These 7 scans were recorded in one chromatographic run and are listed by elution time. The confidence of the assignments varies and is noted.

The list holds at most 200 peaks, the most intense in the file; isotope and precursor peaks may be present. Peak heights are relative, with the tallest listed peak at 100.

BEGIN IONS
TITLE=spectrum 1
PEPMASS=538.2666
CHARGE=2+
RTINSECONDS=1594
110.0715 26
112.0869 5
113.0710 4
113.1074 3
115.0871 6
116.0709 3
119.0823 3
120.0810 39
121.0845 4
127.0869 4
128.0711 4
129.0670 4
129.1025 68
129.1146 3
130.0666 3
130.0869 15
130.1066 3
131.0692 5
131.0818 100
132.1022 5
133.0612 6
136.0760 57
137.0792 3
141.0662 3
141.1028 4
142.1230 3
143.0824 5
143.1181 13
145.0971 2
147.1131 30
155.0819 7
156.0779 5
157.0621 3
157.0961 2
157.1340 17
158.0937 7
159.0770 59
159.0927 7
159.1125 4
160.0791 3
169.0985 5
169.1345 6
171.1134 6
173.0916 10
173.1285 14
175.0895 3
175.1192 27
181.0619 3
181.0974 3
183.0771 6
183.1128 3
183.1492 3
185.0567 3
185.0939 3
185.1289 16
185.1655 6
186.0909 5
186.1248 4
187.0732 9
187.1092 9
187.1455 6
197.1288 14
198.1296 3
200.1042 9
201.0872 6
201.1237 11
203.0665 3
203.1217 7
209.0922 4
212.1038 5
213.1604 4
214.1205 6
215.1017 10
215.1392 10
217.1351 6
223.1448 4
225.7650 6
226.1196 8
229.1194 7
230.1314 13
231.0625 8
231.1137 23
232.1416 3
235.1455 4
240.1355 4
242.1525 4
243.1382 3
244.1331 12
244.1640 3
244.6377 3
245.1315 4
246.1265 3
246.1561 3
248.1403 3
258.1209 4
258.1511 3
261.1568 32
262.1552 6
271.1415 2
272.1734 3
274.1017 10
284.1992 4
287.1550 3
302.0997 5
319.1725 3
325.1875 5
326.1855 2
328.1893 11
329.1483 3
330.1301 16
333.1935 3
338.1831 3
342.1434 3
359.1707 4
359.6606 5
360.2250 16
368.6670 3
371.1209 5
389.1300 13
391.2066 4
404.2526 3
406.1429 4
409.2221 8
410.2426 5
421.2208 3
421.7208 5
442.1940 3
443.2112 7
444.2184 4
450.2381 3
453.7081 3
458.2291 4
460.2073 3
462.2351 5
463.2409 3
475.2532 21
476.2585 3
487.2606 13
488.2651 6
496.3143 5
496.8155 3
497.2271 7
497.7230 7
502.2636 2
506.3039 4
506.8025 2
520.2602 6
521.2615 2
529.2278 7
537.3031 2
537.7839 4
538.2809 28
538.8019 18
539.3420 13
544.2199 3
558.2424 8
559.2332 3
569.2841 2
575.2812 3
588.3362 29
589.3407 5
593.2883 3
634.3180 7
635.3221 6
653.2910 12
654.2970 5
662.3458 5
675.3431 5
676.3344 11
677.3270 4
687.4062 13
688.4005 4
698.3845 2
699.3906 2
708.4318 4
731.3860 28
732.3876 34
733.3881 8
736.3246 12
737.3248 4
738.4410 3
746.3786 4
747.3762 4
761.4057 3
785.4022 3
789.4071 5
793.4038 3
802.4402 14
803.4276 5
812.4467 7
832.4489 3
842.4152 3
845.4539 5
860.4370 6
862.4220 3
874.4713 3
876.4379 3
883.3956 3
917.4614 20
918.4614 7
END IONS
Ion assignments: none
Best match: none found

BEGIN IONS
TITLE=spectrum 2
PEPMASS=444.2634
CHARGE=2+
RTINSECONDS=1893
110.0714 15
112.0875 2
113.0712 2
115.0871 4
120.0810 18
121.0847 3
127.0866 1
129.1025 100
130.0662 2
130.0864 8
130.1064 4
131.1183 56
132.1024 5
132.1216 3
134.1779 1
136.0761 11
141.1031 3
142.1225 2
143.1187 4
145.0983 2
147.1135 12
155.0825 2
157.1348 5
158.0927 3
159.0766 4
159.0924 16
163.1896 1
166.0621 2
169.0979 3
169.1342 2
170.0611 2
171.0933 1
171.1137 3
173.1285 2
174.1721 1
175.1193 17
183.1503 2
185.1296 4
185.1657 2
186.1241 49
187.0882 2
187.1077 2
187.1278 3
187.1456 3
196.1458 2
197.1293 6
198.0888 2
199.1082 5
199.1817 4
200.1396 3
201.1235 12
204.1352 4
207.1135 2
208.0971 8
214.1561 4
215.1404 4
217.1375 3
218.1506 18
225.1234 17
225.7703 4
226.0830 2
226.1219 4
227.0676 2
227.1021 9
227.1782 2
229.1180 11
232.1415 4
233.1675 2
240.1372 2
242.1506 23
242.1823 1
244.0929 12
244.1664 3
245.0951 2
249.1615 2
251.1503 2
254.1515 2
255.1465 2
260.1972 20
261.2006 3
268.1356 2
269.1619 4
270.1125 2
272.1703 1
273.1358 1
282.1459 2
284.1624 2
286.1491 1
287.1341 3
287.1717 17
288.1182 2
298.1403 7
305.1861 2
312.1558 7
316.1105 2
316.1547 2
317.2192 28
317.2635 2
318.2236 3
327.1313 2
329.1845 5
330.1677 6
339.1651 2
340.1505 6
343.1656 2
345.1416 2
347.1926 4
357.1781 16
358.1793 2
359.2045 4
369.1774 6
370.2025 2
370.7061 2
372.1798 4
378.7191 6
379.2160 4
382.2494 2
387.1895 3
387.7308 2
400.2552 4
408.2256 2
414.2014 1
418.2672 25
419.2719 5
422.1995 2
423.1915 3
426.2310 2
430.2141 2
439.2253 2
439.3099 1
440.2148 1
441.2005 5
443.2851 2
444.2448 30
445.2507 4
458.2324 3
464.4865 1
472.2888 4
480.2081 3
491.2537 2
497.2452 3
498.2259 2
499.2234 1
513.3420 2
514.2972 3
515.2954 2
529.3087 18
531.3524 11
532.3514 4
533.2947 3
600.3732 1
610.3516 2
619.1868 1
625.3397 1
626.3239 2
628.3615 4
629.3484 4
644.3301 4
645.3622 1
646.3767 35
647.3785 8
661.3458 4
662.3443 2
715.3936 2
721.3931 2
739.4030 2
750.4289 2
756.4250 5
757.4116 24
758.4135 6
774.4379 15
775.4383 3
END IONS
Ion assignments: none
Best match: unknown

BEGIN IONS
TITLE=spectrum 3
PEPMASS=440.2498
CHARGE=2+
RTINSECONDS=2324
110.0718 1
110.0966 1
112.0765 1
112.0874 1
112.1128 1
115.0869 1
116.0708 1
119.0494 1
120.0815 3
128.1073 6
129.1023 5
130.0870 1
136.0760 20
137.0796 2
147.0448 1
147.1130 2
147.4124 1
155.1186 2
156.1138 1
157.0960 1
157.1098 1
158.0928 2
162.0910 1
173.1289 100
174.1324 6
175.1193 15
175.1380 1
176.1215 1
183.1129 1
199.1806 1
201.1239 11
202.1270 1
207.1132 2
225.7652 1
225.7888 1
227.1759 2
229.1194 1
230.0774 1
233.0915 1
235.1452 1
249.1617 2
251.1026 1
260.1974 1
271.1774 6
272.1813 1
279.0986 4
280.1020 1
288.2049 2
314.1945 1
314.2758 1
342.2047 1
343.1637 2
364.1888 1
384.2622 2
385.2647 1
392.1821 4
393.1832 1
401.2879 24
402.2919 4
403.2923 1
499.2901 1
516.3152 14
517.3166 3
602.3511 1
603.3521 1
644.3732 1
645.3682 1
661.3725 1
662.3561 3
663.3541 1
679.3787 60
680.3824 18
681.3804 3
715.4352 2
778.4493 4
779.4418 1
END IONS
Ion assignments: 175.1193 [y(1) +R] | 288.2049 [y(2) +L] | 401.2879 [y(3) +I] | 516.3152 [y(4) +D] | 679.3787 [y(5) +Y] | 778.4493 [y(6) +V] | 201.1239 [b(2) +TV] | 364.1888 [b(3) +Y] | 157.1098 [y(1)-H2O] | 158.0928 [y(1)-NH3] | 271.1774 [y(2)-NH3] | 384.2622 [y(3)-NH3] | 499.2901 [y(4)-NH3] | 661.3725 [y(5)-H2O] | 662.3561 [y(5)-NH3] | 183.1129 [b(2)-H2O] | 173.1289 [a(2)] | 199.1806 [internal IL-CO] | 227.1759 [internal IL] | 229.1194 [internal DI] | 251.1026 [internal YD-CO] | 279.0986 [internal YD] | 342.2047 [internal DIL] | 392.1821 [internal YDI] | 112.0874 [imm R-NH3] | 136.0760 [imm Y] | 137.0796 [imm Y M+1] | 174.1324 [a(2) M+1] | 175.1380 [a(2) M+2] | 176.1215 [y(1) M+1] | 202.1270 [b(2) M+1] | 272.1813 [y(2)-NH3 M+1] | 280.1020 [internal YD M+1] | 385.2647 [y(3)-NH3 M+1] | 393.1832 [internal YDI M+1] | 402.2919 [y(3) M+1] | 403.2923 [y(3) M+2] | 517.3166 [y(4) M+1] | 663.3541 [y(5)-NH3 M+1] | 680.3824 [y(5) M+1] | 681.3804 [y(5) M+2]
Best match: TVYDILR (98%)
Precursor mass error: -1.3 ppm
Explained intensity: 88%
Order not fixed by the main ion series: none

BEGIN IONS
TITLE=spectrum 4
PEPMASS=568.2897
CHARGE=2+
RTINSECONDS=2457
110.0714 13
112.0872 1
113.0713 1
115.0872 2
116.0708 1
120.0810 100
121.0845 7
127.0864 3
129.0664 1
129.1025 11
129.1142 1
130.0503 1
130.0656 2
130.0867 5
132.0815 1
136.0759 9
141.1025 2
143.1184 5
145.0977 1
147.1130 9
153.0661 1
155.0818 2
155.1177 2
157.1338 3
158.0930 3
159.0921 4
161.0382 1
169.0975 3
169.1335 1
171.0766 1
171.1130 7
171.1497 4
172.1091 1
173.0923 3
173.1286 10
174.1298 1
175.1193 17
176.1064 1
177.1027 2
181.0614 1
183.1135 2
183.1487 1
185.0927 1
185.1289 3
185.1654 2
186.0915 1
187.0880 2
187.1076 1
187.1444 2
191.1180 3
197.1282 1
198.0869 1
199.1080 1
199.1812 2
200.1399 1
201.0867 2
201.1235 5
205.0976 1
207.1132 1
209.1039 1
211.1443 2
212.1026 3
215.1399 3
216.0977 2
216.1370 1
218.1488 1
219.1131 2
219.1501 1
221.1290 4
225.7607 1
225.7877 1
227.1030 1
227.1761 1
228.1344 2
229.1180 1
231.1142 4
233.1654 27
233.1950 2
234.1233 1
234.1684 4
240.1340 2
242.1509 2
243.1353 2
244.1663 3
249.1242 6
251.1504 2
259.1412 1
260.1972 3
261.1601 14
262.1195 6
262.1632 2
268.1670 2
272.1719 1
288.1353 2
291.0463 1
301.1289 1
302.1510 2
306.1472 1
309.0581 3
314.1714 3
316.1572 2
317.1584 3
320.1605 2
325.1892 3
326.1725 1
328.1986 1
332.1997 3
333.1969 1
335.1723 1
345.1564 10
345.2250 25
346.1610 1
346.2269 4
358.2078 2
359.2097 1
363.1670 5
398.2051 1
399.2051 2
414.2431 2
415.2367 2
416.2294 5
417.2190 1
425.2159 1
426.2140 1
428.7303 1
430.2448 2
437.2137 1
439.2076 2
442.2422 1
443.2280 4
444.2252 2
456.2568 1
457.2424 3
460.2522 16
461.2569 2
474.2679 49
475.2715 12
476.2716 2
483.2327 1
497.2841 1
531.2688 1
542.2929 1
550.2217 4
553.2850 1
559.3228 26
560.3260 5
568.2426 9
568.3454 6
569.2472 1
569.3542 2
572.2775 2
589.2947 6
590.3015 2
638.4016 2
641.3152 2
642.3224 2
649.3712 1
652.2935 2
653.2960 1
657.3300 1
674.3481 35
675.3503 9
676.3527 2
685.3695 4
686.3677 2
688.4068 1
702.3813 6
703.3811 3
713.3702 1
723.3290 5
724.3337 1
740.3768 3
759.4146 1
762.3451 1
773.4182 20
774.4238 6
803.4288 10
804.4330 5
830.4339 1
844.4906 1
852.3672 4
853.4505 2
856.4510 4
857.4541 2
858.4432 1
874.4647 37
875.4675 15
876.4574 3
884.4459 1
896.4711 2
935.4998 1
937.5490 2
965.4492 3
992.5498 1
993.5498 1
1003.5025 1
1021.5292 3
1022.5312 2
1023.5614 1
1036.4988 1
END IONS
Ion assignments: none
Best match: unknown

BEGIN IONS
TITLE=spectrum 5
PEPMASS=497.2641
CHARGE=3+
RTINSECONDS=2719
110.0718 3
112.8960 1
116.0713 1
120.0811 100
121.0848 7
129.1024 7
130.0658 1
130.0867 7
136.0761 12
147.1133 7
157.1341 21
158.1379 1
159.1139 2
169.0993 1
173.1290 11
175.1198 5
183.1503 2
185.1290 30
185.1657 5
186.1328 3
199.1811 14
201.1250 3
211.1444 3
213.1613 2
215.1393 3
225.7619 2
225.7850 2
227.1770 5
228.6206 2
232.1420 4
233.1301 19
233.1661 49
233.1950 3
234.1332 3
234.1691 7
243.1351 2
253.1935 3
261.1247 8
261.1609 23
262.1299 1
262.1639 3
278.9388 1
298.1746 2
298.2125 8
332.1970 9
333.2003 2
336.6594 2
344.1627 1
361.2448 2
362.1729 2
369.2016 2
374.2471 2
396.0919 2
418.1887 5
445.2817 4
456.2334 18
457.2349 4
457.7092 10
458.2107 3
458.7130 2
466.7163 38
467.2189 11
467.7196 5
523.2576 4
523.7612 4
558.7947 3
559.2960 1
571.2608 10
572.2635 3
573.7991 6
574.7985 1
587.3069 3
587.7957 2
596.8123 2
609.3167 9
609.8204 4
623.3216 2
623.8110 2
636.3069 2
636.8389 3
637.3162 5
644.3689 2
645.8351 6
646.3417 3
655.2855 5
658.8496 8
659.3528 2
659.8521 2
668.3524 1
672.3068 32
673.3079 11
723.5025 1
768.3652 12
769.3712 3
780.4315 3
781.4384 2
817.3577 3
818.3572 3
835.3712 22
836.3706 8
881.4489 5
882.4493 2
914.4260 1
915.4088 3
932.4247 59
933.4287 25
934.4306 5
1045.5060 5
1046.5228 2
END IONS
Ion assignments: none
Best match: none found

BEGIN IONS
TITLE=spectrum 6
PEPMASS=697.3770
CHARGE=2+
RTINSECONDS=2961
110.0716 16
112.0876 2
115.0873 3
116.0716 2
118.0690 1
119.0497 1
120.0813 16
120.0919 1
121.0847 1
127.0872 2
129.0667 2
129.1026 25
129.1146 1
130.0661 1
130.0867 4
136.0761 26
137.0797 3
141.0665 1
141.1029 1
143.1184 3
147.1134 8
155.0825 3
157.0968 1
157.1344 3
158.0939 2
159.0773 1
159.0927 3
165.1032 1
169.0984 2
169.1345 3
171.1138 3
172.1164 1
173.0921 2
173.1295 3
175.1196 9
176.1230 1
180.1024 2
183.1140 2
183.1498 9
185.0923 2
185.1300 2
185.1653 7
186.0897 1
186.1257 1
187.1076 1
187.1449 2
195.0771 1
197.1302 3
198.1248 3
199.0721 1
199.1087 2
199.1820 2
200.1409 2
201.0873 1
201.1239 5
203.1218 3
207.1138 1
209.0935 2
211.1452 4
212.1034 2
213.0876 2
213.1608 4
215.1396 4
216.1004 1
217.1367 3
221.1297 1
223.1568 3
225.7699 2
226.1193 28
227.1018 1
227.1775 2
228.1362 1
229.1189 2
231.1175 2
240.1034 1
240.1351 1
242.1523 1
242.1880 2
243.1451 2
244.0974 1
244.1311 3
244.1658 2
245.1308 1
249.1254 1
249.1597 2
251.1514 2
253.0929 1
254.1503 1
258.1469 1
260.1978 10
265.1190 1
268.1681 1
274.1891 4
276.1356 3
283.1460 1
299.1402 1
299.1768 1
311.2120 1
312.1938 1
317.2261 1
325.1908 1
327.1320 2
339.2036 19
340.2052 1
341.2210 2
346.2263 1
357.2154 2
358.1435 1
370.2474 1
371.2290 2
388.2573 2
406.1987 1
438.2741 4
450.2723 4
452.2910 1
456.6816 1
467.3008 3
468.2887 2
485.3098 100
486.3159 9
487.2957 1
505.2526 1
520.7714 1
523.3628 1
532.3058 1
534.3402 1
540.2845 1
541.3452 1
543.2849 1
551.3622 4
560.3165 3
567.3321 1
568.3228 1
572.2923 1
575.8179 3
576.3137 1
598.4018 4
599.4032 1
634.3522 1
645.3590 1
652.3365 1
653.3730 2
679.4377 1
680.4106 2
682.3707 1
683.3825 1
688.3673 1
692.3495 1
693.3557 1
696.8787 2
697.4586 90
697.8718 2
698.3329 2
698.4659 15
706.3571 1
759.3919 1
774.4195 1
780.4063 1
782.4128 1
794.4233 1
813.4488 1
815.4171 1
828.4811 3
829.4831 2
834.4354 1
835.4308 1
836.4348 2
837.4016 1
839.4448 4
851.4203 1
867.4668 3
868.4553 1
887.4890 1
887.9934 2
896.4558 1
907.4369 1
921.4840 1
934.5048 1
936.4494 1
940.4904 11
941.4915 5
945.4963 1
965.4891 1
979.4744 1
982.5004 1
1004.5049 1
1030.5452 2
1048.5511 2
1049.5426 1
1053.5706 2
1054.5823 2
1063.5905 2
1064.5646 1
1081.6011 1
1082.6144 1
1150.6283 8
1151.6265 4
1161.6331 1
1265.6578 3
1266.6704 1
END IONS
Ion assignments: 175.1196 [y(1) +R] | 653.3730 [y(5)] | 782.4128 [y(6) +E] | 839.4448 [y(7) +G] | 940.4904 [y(8) +T] | 1053.5706 [y(9) +I] | 1150.6283 [y(10) +P] | 575.8179 [y(10)^2+] | 1265.6578 [y(11) +D] | 244.1311 [b(2) +KD] | 158.0939 [y(1)-NH3] | 226.1193 [b(2)-H2O] | 227.1018 [b(2)-NH3] | 688.3673 [parent-H2O^2+] | 112.0876 [imm R-NH3] | 120.0813 [imm F] | 129.1146 [imm R] | 121.0847 [imm F M+1] | 176.1230 [y(1) M+1] | 941.4915 [y(8) M+1] | 1054.5823 [y(9) M+1] | 1151.6265 [y(10) M+1] | 1266.6704 [y(11) M+1]
Best match: KDPITGELFAFR (95%)
Precursor mass error: -0.5 ppm
Explained intensity: 16%
Order not fixed by the main ion series: L8-F11

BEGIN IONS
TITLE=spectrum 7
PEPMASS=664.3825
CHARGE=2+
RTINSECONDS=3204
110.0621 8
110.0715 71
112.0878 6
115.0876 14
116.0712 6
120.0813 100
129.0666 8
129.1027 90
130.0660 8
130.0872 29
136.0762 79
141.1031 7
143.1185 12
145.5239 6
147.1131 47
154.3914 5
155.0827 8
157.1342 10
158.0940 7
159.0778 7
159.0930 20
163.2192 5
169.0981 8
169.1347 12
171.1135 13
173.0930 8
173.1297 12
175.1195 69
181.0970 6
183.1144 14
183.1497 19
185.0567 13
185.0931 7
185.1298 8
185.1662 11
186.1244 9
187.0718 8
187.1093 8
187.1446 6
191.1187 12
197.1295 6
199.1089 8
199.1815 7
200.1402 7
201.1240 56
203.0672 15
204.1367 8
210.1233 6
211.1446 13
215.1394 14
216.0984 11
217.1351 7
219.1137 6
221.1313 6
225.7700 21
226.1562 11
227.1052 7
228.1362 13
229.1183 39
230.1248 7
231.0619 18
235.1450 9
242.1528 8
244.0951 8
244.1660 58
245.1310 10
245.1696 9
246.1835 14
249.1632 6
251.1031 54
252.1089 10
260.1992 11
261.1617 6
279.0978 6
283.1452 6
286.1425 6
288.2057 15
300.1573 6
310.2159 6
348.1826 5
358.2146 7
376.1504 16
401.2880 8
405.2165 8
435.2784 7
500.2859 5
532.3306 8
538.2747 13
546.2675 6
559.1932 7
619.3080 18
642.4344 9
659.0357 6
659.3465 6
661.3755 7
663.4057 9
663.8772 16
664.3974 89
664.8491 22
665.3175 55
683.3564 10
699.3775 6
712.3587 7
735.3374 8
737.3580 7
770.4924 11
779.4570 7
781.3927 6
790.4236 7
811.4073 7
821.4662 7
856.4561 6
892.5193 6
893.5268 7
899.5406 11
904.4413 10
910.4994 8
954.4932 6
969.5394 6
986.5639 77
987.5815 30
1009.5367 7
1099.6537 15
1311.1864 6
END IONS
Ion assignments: 175.1195 [y(1) +R] | 288.2057 [y(2) +L] | 401.2880 [y(3) +I] | 642.4344 [y(5) +QI] | 770.4924 [y(6) +Q] | 899.5406 [y(7) +E] | 986.5639 [y(8) +S] | 1099.6537 [y(9) +I] | 229.1183 [b(2) +DL] | 158.0940 [y(1)-NH3] | 969.5394 [y(8)-NH3] | 201.1240 [a(2)] | 112.0878 [imm R-NH3]
Best match: DLISEQQIILR (98%)
Precursor mass error: -0.2 ppm
Explained intensity: 17%
Order not fixed by the main ion series: D1-L2, Q7-I8

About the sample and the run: Derived from Triticum aestivum. GFP-tagged wheat proteins TaRACK1B, TaSGT1 and TaHSP90 were transiently expressed in wheat protoplasts and immunoprecipitated to identify their co-purifying interacting proteins by LC-MS/MS. Each run holds the pull-down of one bait protein. The sample: material: protoplasts; genotype: transient expression of TaSGT1-GFP; treatment: bait TaSGT1-GFP; time: 16 h after transfection; extract: immunoprecipitation eluate. The proteins underwent trypsin digestion. Fragmented using HCD.